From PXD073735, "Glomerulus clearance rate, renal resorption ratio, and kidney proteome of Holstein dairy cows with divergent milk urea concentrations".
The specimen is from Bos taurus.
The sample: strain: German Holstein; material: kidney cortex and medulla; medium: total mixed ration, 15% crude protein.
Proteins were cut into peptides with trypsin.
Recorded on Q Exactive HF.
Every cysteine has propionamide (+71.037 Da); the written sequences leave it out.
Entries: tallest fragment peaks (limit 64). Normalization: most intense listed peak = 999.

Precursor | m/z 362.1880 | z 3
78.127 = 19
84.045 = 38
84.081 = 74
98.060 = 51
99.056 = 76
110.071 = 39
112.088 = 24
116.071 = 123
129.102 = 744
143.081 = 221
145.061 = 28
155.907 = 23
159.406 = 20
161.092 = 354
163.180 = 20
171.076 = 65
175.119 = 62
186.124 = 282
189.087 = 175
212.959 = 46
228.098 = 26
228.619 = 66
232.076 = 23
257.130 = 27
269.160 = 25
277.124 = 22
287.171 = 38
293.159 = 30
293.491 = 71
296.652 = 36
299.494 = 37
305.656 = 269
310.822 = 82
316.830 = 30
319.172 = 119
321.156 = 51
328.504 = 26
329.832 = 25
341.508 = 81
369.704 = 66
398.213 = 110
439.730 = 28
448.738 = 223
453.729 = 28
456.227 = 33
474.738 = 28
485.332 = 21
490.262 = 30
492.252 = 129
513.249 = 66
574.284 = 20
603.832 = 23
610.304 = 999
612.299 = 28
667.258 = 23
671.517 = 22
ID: TSTGKPGHGSR
ID confidence: very high
Mass error: +0.0 ppm
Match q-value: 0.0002
Species: Bos taurus
Observed mass: 1083.542 Da
Termini: one end was not made by the enzyme
Peaks accounted for:
78.127 = 19 "?"
84.045 = 38 "?"
84.081 = 74 "Imm-K-NH3"
98.060 = 51 "?"
99.056 = 76 "?"
110.071 = 39 "Imm-H"
112.088 = 24 "Imm-R-NH3"
116.071 = 123 "?"
129.102 = 744 "?"
143.081 = 221 "?"
145.061 = 28 "int(GS)"
155.907 = 23 "?"
159.406 = 20 "?"
161.092 = 354 "a2"
163.180 = 20 "?"
171.076 = 65 "b2-H2O"
175.119 = 62 "y1"
186.124 = 282 "int(GK)"
189.087 = 175 "b2"
212.959 = 46 "?"
228.098 = 26 "?"
228.619 = 66 "y4++"
232.076 = 23 "?"
257.130 = 27 "y5++"
269.160 = 25 "int(TGK-H2O)"
277.124 = 22 "?"
287.171 = 38 "int(TGK)"
293.159 = 30 "?"
293.491 = 71 "?"
296.652 = 36 "y6-H2O++"
299.494 = 37 "y9+++"
305.656 = 269 "y6++"
310.822 = 82 "?"
316.830 = 30 "?"
319.172 = 119 "y3"
321.156 = 51 "?"
328.504 = 26 "y10+++"
329.832 = 25 "?"
341.508 = 81 "?"
369.704 = 66 "y7++"
398.213 = 110 "y8++"
439.730 = 28 "y9-H2O++"
448.738 = 223 "y9++"
453.729 = 28 "?"
456.227 = 33 "y4"
474.738 = 28 "?"
485.332 = 21 "?"
490.262 = 30 "?"
492.252 = 129 "y10++"
513.249 = 66 "y5"
574.284 = 20 "?"
603.832 = 23 "?"
610.304 = 999 "y6"
612.299 = 28 "b7-NH3"
667.258 = 23 "?"
671.517 = 22 "?"